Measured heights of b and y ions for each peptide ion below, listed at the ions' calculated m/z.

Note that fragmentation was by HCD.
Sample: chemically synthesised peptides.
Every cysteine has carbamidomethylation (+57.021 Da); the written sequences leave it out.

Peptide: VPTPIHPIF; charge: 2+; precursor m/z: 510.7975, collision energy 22
166.086 / 4 = y1
197.128 / 13 = b2
298.176 / 10 = b3
362.213 / 2 = y6^2+
371.716 / 2 = b7^2+
376.223 / 14 = y3
412.737 / 8 = y7^2+
428.258 / 36 = b8^2+
461.263 / 100 = y8^2+
508.313 / 2 = b5
513.282 / 2 = y4
645.372 / 14 = b6
723.419 / 26 = y6
824.466 / 25 = y7
855.509 / 2 = b8
921.519 / 10 = y8

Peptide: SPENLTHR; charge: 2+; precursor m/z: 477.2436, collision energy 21
175.119 / 27 = y1
185.092 / 20 = b2
312.178 / 18 = y2
314.135 / 25 = b3
385.201 / 36 = y6^2+
413.226 / 37 = y3
428.178 / 12 = b4
433.728 / 100 = y7^2+
526.310 / 13 = y4
640.353 / 35 = y5
769.395 / 28 = y6
779.368 / 16 = b7

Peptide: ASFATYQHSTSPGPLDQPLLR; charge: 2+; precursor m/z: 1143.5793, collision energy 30
175.119 / 19 = y1
306.145 / 8 = b3
377.182 / 6 = b4
478.230 / 13 = b5
498.340 / 30 = y4
626.398 / 87 = y5
641.293 / 6 = b6
759.407 / 21 = y14^2+
904.968 / 5 = y16^2+
906.410 / 29 = b8
951.562 / 6 = y8
955.492 / 13 = y17^2+
993.442 / 19 = b9
1008.584 / 15 = y9
1105.636 / 100 = y10
1181.522 / 20 = b11
1192.668 / 33 = y11
1293.716 / 30 = y12
1380.748 / 59 = y13
1517.807 / 36 = y14
1645.866 / 8 = y15
1660.760 / 8 = b16

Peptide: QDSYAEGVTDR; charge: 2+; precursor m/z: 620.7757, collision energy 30
175.119 / 22 = y1
244.093 / 26 = b2
290.146 / 5 = y2
331.125 / 13 = b3
391.194 / 29 = y3
490.262 / 9 = y4
494.188 / 2 = b4
547.283 / 89 = y5
565.225 / 2 = b5
676.326 / 75 = y6
747.363 / 100 = y7
910.427 / 28 = y8
997.458 / 55 = y9
1112.485 / 16 = y10

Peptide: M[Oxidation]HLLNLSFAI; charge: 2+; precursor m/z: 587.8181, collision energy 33
132.102 / 67 = y1
203.139 / 100 = y2
285.102 / 31 = b2
313.160 / 7 = b5^2+
350.207 / 8 = y3
369.702 / 13 = b6^2+
398.186 / 41 = b3
413.218 / 21 = b7^2+
486.752 / 3 = b8^2+
511.270 / 33 = b4
625.313 / 59 = b5
738.397 / 62 = b6
825.429 / 67 = b7
972.497 / 26 = b8
1043.534 / 21 = b9

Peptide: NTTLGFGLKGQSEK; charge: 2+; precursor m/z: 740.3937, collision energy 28
147.113 / 10 = y1
216.098 / 50 = b2
317.146 / 20 = b3
363.187 / 10 = y3
525.783 / 10 = y10^2+
548.267 / 30 = y5
582.325 / 20 = y11^2+
632.848 / 60 = y12^2+
676.362 / 20 = y6
683.372 / 20 = y13^2+
846.468 / 50 = y8
993.536 / 30 = y9
1050.558 / 100 = y10
1163.642 / 30 = y11
1264.690 / 20 = y12

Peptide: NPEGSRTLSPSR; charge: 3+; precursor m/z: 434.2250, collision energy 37
175.119 / 45 = y1
180.106 / 14 = y3^2+
212.103 / 6 = b2
223.622 / 4 = y4^2+
262.151 / 12 = y2
341.146 / 2 = b3
359.204 / 69 = y3
408.738 / 5 = y7^2+
428.220 / 4 = b8^2+
446.236 / 60 = y4
452.254 / 13 = y8^2+
480.765 / 100 = y9^2+
545.286 / 98 = y10^2+
559.320 / 21 = y5
593.812 / 17 = y11^2+
660.367 / 22 = y6

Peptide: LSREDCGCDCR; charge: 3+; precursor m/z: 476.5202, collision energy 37
175.119 / 17 = y1
201.123 / 2 = b2
301.151 / 2 = b5^2+
305.607 / 2 = y4^2+
335.150 / 100 = y2
357.224 / 5 = b3
450.177 / 50 = y3
486.267 / 5 = b4
601.294 / 36 = b5
610.207 / 34 = y4
657.735 / 66 = y10^2+
667.229 / 36 = y5
761.325 / 5 = b6
818.346 / 11 = b7
827.259 / 13 = y6
942.286 / 4 = y7
1071.329 / 5 = y8

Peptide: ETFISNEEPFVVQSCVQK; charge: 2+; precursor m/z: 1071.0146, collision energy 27
275.171 / 3 = y2
374.240 / 2 = y3
378.166 / 21 = b3
491.250 / 4 = b4
534.270 / 8 = y4
578.282 / 4 = b5
621.302 / 20 = y5
749.361 / 29 = y6
821.368 / 9 = b7
848.429 / 40 = y7
947.498 / 9 = y8
950.410 / 11 = b8
1094.566 / 3 = y9
1191.619 / 100 = y10
1293.600 / 3 = b11
1320.662 / 26 = y11
1449.704 / 14 = y12
1563.747 / 13 = y13
1650.779 / 29 = y14

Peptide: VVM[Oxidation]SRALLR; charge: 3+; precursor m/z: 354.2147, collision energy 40
175.119 / 100 = y1
199.144 / 7 = b2
288.203 / 18 = y2
314.716 / 18 = y5^2+
358.232 / 50 = y6^2+
401.287 / 16 = y3
431.750 / 23 = y7^2+
472.324 / 50 = y4
481.284 / 18 = y8^2+

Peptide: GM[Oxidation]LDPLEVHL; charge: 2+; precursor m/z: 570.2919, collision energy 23
205.064 / 71 = b2
269.161 / 8 = y2
318.148 / 20 = b3
354.208 / 9 = y6^2+
368.229 / 9 = y3
433.175 / 39 = b4
468.263 / 2 = y8^2+
497.272 / 6 = y4
504.745 / 1 = b9^2+
541.781 / 6 = y9^2+
610.356 / 2 = y5
643.312 / 4 = b6
707.409 / 100 = y6
772.355 / 4 = b7
822.436 / 51 = y7
871.423 / 2 = b8
935.520 / 66 = y8

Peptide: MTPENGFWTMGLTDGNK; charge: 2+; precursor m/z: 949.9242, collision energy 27
147.113 / 2 = y1
233.095 / 4 = b2
318.177 / 7 = y3
433.204 / 4 = y4
534.252 / 8 = y5
704.357 / 12 = y7
833.880 / 100 = y15^2+
835.398 / 9 = y8
884.404 / 8 = y16^2+
936.445 / 18 = y9
1122.525 / 21 = y10
1269.593 / 5 = y11
1326.615 / 8 = y12
1440.658 / 11 = y13
1569.700 / 3 = y14
1666.753 / 7 = y15